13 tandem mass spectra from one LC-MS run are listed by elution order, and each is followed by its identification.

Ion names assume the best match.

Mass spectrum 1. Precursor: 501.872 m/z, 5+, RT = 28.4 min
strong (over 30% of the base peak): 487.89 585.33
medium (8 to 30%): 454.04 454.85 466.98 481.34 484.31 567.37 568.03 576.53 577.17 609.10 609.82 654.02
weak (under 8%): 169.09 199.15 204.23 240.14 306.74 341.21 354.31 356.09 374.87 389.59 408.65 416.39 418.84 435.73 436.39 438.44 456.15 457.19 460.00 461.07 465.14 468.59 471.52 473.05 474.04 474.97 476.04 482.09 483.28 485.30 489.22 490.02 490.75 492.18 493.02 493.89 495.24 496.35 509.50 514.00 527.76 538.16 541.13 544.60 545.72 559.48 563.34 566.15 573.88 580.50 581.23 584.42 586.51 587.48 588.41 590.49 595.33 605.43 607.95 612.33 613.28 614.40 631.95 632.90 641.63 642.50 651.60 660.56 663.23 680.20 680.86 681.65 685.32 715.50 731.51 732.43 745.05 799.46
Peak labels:
b_2 169.09
y_13+++ 454.04
b_6-NH3 567.37
b_12++ 573.88
y_18+++ 609.10
y_6 612.33
y_6 M+1 613.28
Putative IDs: {"APASEKPPPAAEPPKEPAKPAEAPK": 0.99}
Modifications: none | Formula: C113H181N29O35 | From protein: Dihydrolipoyllysine-residue succinyltransferase component of 2-oxoglutarate dehydrogenase complex, mitochondrial (CGI_10022027, K1RJ48)

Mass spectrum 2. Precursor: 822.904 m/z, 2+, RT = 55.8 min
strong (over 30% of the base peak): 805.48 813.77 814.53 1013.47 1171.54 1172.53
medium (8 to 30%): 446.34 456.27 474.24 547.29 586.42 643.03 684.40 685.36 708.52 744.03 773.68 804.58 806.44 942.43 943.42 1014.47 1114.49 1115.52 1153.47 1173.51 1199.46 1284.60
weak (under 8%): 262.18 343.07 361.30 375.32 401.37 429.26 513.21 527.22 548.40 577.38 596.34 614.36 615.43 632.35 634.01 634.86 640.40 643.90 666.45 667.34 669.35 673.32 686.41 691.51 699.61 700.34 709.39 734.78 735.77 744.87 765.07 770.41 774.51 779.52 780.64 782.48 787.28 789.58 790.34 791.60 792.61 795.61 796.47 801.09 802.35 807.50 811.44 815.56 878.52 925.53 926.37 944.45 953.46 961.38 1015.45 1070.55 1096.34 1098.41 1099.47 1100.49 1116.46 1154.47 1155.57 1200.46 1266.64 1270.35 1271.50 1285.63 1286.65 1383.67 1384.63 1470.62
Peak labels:
y_2 262.18
b_4-H2O 343.07
y_3 375.32
y_4-NH3 429.26
y_4 446.34
b_5-H2O 456.27
b_5 474.24
b_6-H2O 513.21
y_5 547.29
y_5 M+1 548.40
y_11++ 586.42
b_7-H2O 614.36
b_7 632.35
y_12++ 643.03
y_6-NH3 667.34
y_6 684.40
y_13++ 708.52
y_14++ 744.03
parent-H2O++ 813.77
y_8 942.43
b_10 961.38
y_9 1013.47
y_9 M+1 1014.47
b_11 1098.41
b_11 M+1 1099.47
y_10 1114.49
y_10 M+1 1115.52
y_11-H2O 1153.47
y_11 1171.54
y_11 M+1 1172.53
b_12 1199.46
b_12 M+1 1200.46
y_12-H2O 1266.64
y_12 1284.60
y_12 M+1 1285.63
b_14 1383.67
b_14 M+1 1384.63
b_15 1470.62
Putative IDs: {"SAAMLGTAEEHTALSR": 0.99}
Modifications: none | Formula: C67H113N21O25S

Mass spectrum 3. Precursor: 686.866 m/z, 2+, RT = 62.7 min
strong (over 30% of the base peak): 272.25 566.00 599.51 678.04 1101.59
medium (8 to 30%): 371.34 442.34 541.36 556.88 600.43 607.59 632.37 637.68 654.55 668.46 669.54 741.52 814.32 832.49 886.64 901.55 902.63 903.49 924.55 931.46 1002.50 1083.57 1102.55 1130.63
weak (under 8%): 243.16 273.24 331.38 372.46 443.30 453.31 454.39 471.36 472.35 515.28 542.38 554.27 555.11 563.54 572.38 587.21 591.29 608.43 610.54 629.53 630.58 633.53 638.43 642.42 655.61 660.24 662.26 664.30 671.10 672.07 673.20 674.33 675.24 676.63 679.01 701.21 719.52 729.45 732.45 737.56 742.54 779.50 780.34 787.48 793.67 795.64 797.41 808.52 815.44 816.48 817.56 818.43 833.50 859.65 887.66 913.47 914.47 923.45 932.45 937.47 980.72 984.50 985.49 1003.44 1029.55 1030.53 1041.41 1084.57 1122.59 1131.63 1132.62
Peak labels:
b_2 243.16
y_2 272.25
y_3 371.34
y_3 M+1 372.46
y_4 442.34
y_4 M+1 443.30
y_5 541.36
y_5 M+1 542.38
y_10-H2O++ 556.88
y_10++ 566.00
b_5 632.37
b_5 M+1 633.53
y_6 654.55
y_6 M+1 655.61
parent-H2O++ 678.04
y_7 741.52
y_7 M+1 742.54
b_7 832.49
b_7 M+1 833.50
y_8 901.55
y_8 M+1 902.63
a_8 903.49
b_8-H2O 913.47
b_8 931.46
b_8 M+1 932.45
b_9-H2O 984.50
b_9 1002.50
b_9 M+1 1003.44
y_9 1029.55
y_9 M+1 1030.53
b_10-H2O 1083.57
b_10 1101.59
b_10 M+1 1102.55
y_10 1130.63
y_10 M+1 1131.63
Putative IDs: {"IETQC[+57.0215]SIVAVPR": 0.99}
Modifications: carbamidomethylation on C5 | Formula: C58H101N17O19S | From protein: CUB domain-containing protein (A0A8W8LD51)

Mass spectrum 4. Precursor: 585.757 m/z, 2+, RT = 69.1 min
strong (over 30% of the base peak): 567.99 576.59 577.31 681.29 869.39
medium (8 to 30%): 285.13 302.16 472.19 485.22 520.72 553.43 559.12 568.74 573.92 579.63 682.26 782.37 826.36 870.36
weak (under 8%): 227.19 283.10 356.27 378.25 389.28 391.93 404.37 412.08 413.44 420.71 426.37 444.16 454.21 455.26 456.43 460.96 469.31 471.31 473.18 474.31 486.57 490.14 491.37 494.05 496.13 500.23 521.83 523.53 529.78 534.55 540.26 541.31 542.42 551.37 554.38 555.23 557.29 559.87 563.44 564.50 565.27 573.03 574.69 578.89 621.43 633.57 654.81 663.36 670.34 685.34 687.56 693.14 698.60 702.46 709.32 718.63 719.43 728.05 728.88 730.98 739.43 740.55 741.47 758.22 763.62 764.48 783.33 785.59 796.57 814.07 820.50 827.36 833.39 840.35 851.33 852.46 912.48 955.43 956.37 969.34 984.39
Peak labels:
y_2 227.19
b_2-NH3 285.13
b_2 302.16
y_4 469.31
b_4-H2O 472.19
b_4-H2O M+1 473.18
b_4 490.14
parent-H2O++ 576.59
y_6 681.29
y_6 M+1 682.26
y_7 782.37
y_7 M+1 783.33
y_8-H2O 851.33
y_8-H2O M+1 852.46
y_8 869.39
y_8 M+1 870.36
y_9 984.39
Putative IDs: {"WDSTPDLEAH": 0.99}
Modifications: none | Formula: C51H71N13O19

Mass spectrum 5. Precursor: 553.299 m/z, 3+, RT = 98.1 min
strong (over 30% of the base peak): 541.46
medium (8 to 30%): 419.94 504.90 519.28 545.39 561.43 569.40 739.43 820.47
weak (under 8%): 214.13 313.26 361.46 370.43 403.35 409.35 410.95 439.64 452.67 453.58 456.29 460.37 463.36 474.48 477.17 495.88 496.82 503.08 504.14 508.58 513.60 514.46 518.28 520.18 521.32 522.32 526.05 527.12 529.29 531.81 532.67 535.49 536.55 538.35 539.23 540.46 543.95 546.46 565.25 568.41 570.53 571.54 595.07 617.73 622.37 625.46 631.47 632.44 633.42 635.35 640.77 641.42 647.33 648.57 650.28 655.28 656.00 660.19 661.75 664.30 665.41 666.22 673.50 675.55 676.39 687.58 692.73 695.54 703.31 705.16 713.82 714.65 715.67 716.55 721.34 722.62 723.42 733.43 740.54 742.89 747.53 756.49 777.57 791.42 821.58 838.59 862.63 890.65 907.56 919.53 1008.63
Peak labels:
b_2 214.13
b_3 313.26
b_8++ 419.94
y_9++ 460.37
b_9++ 463.36
b_10-H2O++ 504.90
y_5 519.28
y_5 M+1 520.18
b_5-NH3 522.32
b_11-H2O++ 561.43
y_6 632.44
y_6 M+1 633.42
y_13++ 673.50
y_7 733.43
b_7 739.43
b_7 M+1 740.54
y_8 820.47
y_8 M+1 821.58
b_8 838.59
Putative IDs: {"VNVPETVVSTLPSGMK": 0.99}
Modifications: none | Formula: C72H124N18O24S

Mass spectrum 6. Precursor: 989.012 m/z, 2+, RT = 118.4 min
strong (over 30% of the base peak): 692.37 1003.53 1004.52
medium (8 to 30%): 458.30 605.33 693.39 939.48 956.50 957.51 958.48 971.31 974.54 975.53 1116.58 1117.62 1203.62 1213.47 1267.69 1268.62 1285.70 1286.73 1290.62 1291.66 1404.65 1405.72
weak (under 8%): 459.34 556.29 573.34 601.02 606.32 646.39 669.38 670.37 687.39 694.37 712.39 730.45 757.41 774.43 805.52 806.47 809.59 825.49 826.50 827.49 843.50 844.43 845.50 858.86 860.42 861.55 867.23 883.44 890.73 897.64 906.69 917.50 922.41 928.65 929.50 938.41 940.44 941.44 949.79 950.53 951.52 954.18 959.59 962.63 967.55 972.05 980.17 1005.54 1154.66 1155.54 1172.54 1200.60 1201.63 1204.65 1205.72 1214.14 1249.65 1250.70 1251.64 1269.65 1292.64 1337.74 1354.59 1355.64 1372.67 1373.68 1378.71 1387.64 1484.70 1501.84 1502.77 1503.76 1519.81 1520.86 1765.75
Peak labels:
y_4 458.30
y_4 M+1 459.34
b_5-NH3 556.29
b_5 573.34
y_5 605.33
y_5 M+1 606.32
b_6-H2O 669.38
b_6-NH3 670.37
b_6 687.39
y_6 692.37
y_6 M+1 693.39
b_7-NH3 757.41
b_7 774.43
y_7 805.52
y_7 M+1 806.47
b_8-H2O 843.50
b_8-NH3 844.43
b_8-NH3 M+1 845.50
b_8 861.55
b_9-H2O 956.50
b_9-NH3 957.51
b_9-NH3 M+1 958.48
b_9 974.54
b_9 M+1 975.53
y_9 1003.53
y_9 M+1 1004.52
y_10 1116.58
y_10 M+1 1117.62
b_11-H2O 1154.66
b_11-NH3 1155.54
b_11 1172.54
y_11 1203.62
y_11 M+1 1204.65
b_12-H2O 1267.69
b_12-NH3 1268.62
b_12-NH3 M+1 1269.65
b_12 1285.70
b_12 M+1 1286.73
y_12 1290.62
b_13 1372.67
b_13 M+1 1373.68
y_13-NH3 1387.64
y_13 1404.65
y_13 M+1 1405.72
b_14-H2O 1501.84
b_14 1519.81
b_14 M+1 1520.86
Putative IDs: {"IMNTLNSSLPTISFPADR": 0.99}
Modifications: none | Formula: C86H141N23O28S

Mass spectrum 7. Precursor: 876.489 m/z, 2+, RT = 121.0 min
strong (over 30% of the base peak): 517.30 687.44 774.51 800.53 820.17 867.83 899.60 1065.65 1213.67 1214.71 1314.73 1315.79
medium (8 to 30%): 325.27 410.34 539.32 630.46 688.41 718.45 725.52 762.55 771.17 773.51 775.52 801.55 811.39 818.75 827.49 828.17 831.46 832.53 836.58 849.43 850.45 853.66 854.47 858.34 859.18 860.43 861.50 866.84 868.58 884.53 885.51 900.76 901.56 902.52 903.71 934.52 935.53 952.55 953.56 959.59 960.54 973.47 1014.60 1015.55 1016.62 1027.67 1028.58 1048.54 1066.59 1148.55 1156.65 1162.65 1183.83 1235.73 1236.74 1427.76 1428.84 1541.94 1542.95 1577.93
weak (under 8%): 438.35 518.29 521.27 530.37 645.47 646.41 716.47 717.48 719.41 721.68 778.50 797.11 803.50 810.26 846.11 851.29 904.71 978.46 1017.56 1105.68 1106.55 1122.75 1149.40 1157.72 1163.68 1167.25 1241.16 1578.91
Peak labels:
b_3 325.27
a_4 410.34
b_4 438.35
y_4 517.30
y_4 M+1 518.29
b_5-H2O 521.27
b_5 539.32
y_5 630.46
y_6 687.44
y_6 M+1 688.41
b_7 725.52
y_7 800.53
y_7 M+1 801.55
y_15++ 820.17
parent-H2O++ 867.83
y_8 899.60
y_8 M+1 900.76
b_9-H2O 934.52
b_9-NH3 935.53
b_9 952.55
b_9 M+1 953.56
y_9 1027.67
y_9 M+1 1028.58
b_10-NH3 1048.54
b_10 1065.65
b_10 M+1 1066.59
b_11-NH3 1105.68
b_11 1122.75
y_10 1156.65
y_10 M+1 1157.72
y_11 1213.67
y_11 M+1 1214.71
b_12 1235.73
y_12 1314.73
y_12 M+1 1315.79
y_13 1427.76
y_13 M+1 1428.84
y_14 1541.94
y_14 M+1 1542.95
b_15 1577.93
b_15 M+1 1578.91
Putative IDs: {"LPNLTGEQVLGLNLDR": 0.99}
Modifications: none | Formula: C76H130N22O25

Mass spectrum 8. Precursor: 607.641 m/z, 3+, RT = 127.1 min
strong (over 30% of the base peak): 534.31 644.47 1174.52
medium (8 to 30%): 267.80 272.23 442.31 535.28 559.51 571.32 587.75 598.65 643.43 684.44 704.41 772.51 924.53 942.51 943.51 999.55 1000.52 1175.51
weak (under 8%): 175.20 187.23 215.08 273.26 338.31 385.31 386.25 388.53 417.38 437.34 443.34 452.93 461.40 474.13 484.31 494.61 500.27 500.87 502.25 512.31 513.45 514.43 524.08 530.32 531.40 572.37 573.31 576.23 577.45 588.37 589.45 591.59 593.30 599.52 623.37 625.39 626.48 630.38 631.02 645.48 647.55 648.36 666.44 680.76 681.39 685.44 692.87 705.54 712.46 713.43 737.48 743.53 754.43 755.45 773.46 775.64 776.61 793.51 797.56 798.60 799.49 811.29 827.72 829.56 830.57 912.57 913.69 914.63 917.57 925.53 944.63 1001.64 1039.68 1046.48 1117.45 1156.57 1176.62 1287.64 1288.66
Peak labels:
y_4++ 267.80
y_2 338.31
y_3 437.34
b_4 461.40
y_4 534.31
y_4 M+1 535.28
b_10++ 559.51
b_5 576.23
b_11++ 587.75
y_11++ 623.37
y_5-NH3 630.38
b_12++ 644.47
y_5 647.55
y_6 704.41
y_6 M+1 705.54
y_13++ 737.48
y_7 775.64
y_7 M+1 776.61
b_9 1046.48
b_11 1174.52
b_11 M+1 1175.51
b_12 1287.64
b_12 M+1 1288.66
Putative IDs: {"LSFLDPDEEAGIPVYR": 0.99}
Modifications: none | Formula: C83H125N19O27

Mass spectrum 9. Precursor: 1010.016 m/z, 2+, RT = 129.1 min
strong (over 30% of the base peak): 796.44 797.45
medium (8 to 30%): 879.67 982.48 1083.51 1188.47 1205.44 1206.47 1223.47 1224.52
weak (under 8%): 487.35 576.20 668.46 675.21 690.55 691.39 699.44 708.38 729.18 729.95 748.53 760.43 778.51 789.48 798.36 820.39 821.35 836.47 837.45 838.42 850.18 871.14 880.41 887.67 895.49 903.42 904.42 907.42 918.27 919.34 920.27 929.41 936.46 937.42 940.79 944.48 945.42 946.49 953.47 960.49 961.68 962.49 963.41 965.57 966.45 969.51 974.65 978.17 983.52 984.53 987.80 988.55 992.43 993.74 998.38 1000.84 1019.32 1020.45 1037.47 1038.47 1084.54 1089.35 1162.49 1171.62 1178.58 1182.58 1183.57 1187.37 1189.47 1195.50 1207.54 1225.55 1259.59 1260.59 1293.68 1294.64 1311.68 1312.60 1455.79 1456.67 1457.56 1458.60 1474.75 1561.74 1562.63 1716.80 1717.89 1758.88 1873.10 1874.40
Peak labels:
y_8-H2O 778.51
y_8 796.44
y_8 M+1 797.45
b_7 837.45
b_7 M+1 838.42
y_16++ 879.67
b_8-H2O 918.27
b_8-NH3 919.34
b_8-NH3 M+1 920.27
b_8 936.46
b_8 M+1 937.42
y_9 982.48
y_9 M+1 983.52
b_9-NH3 1020.45
b_9 1037.47
b_9 M+1 1038.47
y_10 1083.51
y_10 M+1 1084.54
y_11 1182.58
y_11 M+1 1183.57
b_10-H2O 1205.44
b_10 1223.47
b_10 M+1 1224.52
y_12 1311.68
y_12 M+1 1312.60
y_14 1561.74
y_14 M+1 1562.63
b_15 1716.80
Putative IDs: {"NFPVSYEVTWPPDAIGVK": 0.99}
Modifications: none | Formula: C96H139N21O27 | From protein: Uncharacterized protein (A0A8W8IAR9)

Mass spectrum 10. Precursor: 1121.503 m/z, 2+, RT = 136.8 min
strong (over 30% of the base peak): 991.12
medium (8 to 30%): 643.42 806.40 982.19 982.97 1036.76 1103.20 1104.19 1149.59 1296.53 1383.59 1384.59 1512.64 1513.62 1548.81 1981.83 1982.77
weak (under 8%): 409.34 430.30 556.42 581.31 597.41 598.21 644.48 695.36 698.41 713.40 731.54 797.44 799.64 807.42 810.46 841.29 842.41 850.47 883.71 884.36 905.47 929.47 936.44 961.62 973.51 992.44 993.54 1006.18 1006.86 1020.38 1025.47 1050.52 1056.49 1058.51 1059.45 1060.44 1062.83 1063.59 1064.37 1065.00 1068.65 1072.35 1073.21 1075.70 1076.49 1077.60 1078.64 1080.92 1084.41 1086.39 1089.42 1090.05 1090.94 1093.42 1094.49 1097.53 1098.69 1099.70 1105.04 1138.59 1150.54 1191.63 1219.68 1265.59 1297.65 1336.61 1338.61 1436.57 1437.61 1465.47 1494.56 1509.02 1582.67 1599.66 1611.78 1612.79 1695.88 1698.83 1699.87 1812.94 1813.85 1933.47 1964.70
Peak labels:
y_3 409.34
b_4 430.30
y_4 556.42
y_5 643.42
y_5 M+1 644.48
b_7-NH3 713.40
y_6 806.40
y_6 M+1 807.42
b_8-H2O 841.29
b_8-NH3 842.41
y_7 905.47
b_9-NH3 929.47
y_17-H2O++ 982.19
y_17++ 991.12
y_8 1020.38
b_10-NH3 1076.49
b_10 1093.42
y_9 1149.59
y_9 M+1 1150.54
y_10 1296.53
y_10 M+1 1297.65
y_11 1383.59
y_11 M+1 1384.59
b_13 1436.57
b_13 M+1 1437.61
y_12 1512.64
y_12 M+1 1513.62
b_14-NH3 1582.67
b_14 1599.66
y_13 1611.78
y_13 M+1 1612.79
y_14 1698.83
y_14 M+1 1699.87
y_15 1812.94
y_15 M+1 1813.85
Putative IDs: {"NM[+15.9949]PANSVESFEDVYSFVYK": 0.99}
Modifications: oxidation on M2 | Formula: C101H144N22O34S

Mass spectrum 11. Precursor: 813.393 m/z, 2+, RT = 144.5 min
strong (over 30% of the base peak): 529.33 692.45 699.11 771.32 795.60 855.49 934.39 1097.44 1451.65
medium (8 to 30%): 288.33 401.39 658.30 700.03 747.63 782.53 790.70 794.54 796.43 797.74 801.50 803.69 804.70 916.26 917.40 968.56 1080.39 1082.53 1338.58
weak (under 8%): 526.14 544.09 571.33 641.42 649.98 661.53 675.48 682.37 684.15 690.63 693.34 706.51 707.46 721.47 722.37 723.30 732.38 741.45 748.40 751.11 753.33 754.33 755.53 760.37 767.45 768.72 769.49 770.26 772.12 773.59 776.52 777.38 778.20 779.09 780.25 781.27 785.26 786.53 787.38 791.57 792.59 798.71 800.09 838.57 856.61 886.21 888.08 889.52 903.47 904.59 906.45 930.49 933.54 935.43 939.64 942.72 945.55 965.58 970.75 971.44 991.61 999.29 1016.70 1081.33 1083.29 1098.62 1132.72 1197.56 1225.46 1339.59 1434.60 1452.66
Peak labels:
y_2 288.33
y_3 401.39
b_5-H2O 526.14
y_4 529.33
b_6 658.30
y_5-NH3 675.48
y_5 692.45
y_5 M+1 693.34
b_7-H2O 753.33
b_7 771.32
b_7 M+1 772.12
parent-H2O++ 804.70
y_6 855.49
y_6 M+1 856.61
b_8-H2O 916.26
b_8-NH3 917.40
b_8 934.39
b_8 M+1 935.43
y_7 968.56
b_9-NH3 1080.39
b_9-NH3 M+1 1081.33
y_8 1082.53
b_9 1097.44
b_9 M+1 1098.62
b_10 1225.46
b_11 1338.58
b_11 M+1 1339.59
b_12-NH3 1434.60
b_12 1451.65
b_12 M+1 1452.66
Putative IDs: {"[-17.0265]-QDTTDNLYYQLLR": 0.99}
Modifications: cyclisation to pyroglutamate on the N-terminus | Formula: C72H108N18O25 | From protein: Glutamate receptor-interacting protein 1 (CGI_10026499, K1S0N3)

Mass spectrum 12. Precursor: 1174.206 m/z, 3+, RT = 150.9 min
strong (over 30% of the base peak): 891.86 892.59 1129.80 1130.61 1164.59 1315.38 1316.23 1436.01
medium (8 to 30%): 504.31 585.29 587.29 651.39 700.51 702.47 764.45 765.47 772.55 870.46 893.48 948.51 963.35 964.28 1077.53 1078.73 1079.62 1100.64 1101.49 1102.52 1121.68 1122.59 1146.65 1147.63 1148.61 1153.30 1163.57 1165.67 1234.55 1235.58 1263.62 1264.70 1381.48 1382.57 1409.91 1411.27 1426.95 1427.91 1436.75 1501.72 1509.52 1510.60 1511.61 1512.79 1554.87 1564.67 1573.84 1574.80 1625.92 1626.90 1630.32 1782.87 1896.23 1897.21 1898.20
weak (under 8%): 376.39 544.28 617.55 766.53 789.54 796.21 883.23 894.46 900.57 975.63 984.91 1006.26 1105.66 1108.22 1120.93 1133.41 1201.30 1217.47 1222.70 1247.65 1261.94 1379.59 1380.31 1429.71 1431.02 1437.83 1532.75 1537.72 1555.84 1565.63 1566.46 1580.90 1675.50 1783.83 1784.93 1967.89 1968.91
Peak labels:
y_3 376.39
y_5 504.31
b_5 544.28
y_6 651.39
b_7 702.47
y_7 764.45
y_7 M+1 765.47
b_8 789.54
b_17++ 891.86
y_8 892.59
y_8 M+1 893.48
b_18++ 948.51
y_9 963.35
y_9 M+1 964.28
y_19++ 1006.26
y_10 1077.53
b_11 1121.68
b_11 M+1 1122.59
b_21++ 1129.80
y_11-H2O 1146.65
y_11-NH3 1147.63
y_11-NH3 M+1 1148.61
y_11 1164.59
y_11 M+1 1165.67
b_23++ 1222.70
b_12 1234.55
b_12 M+1 1235.58
y_12 1263.62
y_12 M+1 1264.70
b_25++ 1315.38
b_13 1381.48
b_13 M+1 1382.57
b_27-H2O++ or y_13 1426.95
b_27++ 1436.01
y_27-H2O++ 1436.75
b_28++ 1509.52
b_14 1510.60
b_14 M+1 1511.61
y_14 1554.87
y_14 M+1 1555.84
y_15 1625.92
y_15 M+1 1626.90
b_31++ 1630.32
b_17 1782.87
b_17 M+1 1783.83
Putative IDs: {"VPAFESASGDC[+57.0215]LFESNAIAQYVSNAQLM[+15.9949]GANSR": 0.99}
Modifications: carbamidomethylation on C11 and oxidation on M28 | Formula: C149H230N42O53S2

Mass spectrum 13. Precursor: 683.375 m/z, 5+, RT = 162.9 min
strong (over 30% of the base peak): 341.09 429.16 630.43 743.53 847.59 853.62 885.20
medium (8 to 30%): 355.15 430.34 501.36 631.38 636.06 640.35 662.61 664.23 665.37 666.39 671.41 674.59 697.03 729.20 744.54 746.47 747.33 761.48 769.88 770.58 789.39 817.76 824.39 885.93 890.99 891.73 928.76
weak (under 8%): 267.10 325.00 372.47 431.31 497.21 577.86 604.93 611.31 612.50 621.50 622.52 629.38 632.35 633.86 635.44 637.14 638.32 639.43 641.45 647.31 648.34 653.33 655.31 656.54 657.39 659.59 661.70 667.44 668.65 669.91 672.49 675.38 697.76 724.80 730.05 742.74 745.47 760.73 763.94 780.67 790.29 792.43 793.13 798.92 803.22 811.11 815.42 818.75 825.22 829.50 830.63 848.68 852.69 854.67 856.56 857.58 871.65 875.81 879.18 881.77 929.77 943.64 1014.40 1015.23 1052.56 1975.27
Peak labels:
y_7++ 372.47
y_8++ 429.16
y_5 501.36
y_6 630.43
y_6 M+1 631.38
y_18-H2O+++ 664.23
y_7 743.53
y_7 M+1 744.54
b_19+++ 746.47
b_20+++ 769.88
y_8 856.56
b_23+++ 890.99
b_24+++ 928.76
y_9 943.64
Putative IDs: {"MKDVLQITPHEIKDTLIEMAYSLIEAGLIK": 0.99}
Modifications: none | Formula: C154H258N36O46S2

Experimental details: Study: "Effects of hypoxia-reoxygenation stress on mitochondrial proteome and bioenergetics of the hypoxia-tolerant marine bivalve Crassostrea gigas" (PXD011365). Taxonomy: Magallana gigas. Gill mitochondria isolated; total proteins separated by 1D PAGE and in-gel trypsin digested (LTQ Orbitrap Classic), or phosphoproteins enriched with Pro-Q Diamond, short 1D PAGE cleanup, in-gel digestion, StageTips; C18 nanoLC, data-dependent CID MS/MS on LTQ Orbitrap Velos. Sample details: material: gill mitochondria; extract: phosphoprotein-enriched mitochondrial proteins. Protease: trypsin. Fragment ions were generated by CID. Fragments were measured at unit resolution, so match them within 0.5 m/z.